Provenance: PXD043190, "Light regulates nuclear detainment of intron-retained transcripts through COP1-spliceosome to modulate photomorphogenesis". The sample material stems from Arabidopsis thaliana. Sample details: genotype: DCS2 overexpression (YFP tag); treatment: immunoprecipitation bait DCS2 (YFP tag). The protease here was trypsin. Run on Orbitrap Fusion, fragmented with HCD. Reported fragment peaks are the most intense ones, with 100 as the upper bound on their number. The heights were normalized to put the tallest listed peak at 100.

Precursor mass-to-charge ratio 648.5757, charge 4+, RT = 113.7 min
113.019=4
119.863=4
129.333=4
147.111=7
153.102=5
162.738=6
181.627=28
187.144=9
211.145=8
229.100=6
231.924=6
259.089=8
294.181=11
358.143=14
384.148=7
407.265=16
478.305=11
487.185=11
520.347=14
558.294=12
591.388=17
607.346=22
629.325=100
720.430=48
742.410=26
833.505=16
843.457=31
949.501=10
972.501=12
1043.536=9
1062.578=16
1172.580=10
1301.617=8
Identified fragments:
y1 147.111
y6 558.294
y7 629.325
y8 742.410
y9 843.457
y10 972.501
y11 1043.536
y12 1172.580
y13 1301.617
b2 211.145
b4 407.265
b5 520.347
b6 591.388
b7 720.430
b8 833.505
b10 1062.578
internal PM 229.100
internal PPV 294.181
internal PME 358.143
internal PPVLA 478.305
internal PMEE 487.185
internal PPVLAE 607.346
Matches:
1. IPPVLAELNDPMEEAETIAN[Ammonia-loss]ASGVK: 0.70
2. anything else: 0.30
Measured neutral mass: 2590.274 Da